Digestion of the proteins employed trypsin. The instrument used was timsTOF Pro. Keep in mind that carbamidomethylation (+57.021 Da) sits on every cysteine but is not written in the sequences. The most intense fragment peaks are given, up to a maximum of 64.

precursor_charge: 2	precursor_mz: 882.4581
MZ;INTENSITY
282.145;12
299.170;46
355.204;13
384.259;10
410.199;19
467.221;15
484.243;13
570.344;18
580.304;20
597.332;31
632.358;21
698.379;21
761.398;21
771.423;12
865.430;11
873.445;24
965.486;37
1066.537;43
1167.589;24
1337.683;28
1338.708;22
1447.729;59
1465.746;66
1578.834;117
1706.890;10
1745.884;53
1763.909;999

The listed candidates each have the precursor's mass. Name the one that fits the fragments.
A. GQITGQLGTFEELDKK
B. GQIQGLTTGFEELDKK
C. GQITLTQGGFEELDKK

B

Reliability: very strong, 99%
Peak identities: y5 = 632.358 | y6 = 761.398 | y8 = 965.486 | y9 = 1066.537 | y10 = 1167.589 | y12 = 1337.683 | y13 = 1465.746 | y14 = 1578.834 | y15 = 1706.890 | b3 = 299.170 | b5 = 484.243 | b6 = 597.332 | b7 = 698.379 | y13-H2O = 1447.729 | b3-NH3 = 282.145 | b4-NH3 = 410.199 | b5-NH3 = 467.221 | b6-NH3 = 580.304 | precursor-H2O 2+ = 873.445 | precursor = 1763.909